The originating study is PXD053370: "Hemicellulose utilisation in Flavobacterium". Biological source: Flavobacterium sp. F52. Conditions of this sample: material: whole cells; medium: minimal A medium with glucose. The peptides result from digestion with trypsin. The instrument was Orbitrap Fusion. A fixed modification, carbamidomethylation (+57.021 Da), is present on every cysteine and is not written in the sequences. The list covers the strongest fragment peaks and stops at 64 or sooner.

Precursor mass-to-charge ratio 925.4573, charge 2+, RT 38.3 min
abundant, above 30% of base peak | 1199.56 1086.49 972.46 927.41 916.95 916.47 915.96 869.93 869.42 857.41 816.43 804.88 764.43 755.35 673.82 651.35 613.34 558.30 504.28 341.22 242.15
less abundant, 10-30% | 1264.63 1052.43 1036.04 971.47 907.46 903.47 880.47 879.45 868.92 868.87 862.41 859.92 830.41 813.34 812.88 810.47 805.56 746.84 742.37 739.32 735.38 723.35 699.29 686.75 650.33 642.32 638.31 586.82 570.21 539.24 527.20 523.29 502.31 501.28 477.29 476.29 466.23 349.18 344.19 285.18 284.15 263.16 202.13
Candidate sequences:
- IQVYFIDNDEYFKR	almost certain, 99%
Chemical formula: C87H124N20O25; Theoretical neutral mass: 1848.9046 Da; Explained intensity: 56%; Backbone bonds with an ion: 10 of 13; Neutral mass: 1848.900 Da; Residues whose order the peaks leave open: Y11-R14
Peak identities: 242.15 is b2 | 341.22 is b3 | 476.29 is a4 | 504.28 is b4 | 523.29 is int VYFI | 613.34 is y4 | 651.35 is b5 | 673.82 is y10(2+) | 742.37 is y5 | 746.84 is y11-NH3(2+) | 755.35 is y11(2+) | 764.43 is b6 | 804.88 is y12(2+) | 857.41 is y6 | 859.92 is y13-H2O(2+) | 868.92 is y13(2+) | 869.42 is y13(2+) M+1 | 869.93 is y13(2+) M+2 | 879.45 is b7 | 916.95 is parent-NH3(2+) | 971.47 is y7 | 1086.49 is y8 | 1199.56 is y9